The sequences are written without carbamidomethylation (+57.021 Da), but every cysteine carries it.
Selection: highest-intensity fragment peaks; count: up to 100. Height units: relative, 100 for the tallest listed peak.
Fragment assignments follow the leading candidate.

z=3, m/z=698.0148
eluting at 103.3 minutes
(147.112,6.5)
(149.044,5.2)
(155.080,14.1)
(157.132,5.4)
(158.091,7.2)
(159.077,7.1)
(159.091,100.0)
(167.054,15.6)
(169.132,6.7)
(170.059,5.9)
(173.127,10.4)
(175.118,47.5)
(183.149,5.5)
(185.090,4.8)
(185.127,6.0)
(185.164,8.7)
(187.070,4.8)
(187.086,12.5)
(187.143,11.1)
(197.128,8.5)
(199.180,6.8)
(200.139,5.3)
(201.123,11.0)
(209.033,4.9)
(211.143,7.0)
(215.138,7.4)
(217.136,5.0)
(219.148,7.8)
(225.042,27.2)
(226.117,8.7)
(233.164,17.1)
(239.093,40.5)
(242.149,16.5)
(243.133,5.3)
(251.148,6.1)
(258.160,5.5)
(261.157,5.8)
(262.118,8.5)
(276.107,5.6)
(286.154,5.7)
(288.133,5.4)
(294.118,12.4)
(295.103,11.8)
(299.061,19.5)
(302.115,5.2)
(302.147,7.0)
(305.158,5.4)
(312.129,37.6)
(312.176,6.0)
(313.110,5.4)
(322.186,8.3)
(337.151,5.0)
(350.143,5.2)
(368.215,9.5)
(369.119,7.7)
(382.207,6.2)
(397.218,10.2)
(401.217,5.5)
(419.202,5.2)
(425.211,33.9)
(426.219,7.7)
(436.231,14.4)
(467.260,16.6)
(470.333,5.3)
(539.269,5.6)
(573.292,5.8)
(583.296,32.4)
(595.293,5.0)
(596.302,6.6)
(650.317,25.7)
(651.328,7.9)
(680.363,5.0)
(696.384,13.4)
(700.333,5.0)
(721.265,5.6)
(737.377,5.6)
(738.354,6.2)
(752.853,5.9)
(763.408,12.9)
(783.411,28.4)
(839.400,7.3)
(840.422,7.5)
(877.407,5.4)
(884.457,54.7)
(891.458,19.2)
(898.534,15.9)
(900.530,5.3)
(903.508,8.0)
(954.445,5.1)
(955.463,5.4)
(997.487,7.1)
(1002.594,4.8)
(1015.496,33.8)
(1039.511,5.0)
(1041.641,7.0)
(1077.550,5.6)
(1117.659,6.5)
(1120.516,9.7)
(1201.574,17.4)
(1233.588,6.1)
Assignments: 155.080 -> int PG, 157.132 -> int AL-CO, 158.091 -> y1-NH3, 159.091 -> imm(W), 173.127 -> int SL-CO, 175.118 -> y1, 183.149 -> int LP-CO, 185.127 -> int AL, 201.123 -> int SL, 211.143 -> int LP, 226.117 -> int PGA, 233.164 -> int LF-CO, 242.149 -> int LQ, 251.148 -> int HL, 261.157 -> int LF, 262.118 -> int FN, 294.118 -> b3-H2O, 305.158 -> y2-NH3, 312.129 -> b3, 322.186 -> y2, 382.207 -> b8++, 397.218 -> a4, 419.202 -> y3-NH3, 425.211 -> b4, 436.231 -> y3, 467.260 -> int PGALQ, 539.269 -> b10++, 583.296 -> y4, 650.317 -> b7, 696.384 -> y5, 763.408 -> b8, 783.411 -> y6, 877.407 -> b16-NH3++, 884.457 -> y7, 891.458 -> b9, 997.487 -> y8-H2O, 1015.496 -> y8, 1077.550 -> b10, 1201.574 -> y9
Top hit: SSHLPGALQWMTSLFNFR
ID confidence: secure, 99%
Lower-ranked matches: none in contention
Modifications: none
Matched intensity: 59%
Cleavages seen: 13 of 17
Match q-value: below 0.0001
From protein: Putative Pytoene desaturase (NITMOv2_1425, A0A0K2GB88)
Protein positions: 98-115
Residues whose order the peaks leave open: S1-H3, P5-A7

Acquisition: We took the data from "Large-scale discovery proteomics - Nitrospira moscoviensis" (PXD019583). Species sampled: Nitrospira moscoviensis. Sample details: run type: fraction series; strain: M-1; genome: NZ_CP011801.1; material: cells; medium: NOB mineral salts medium with nitrite; setting: membrane bioreactor, steady state; extract: soluble protein fraction, high pH reversed-phase fractionated; fraction: high pH fraction 8. The digesting enzyme was trypsin. MS/MS acquired on Q Exactive.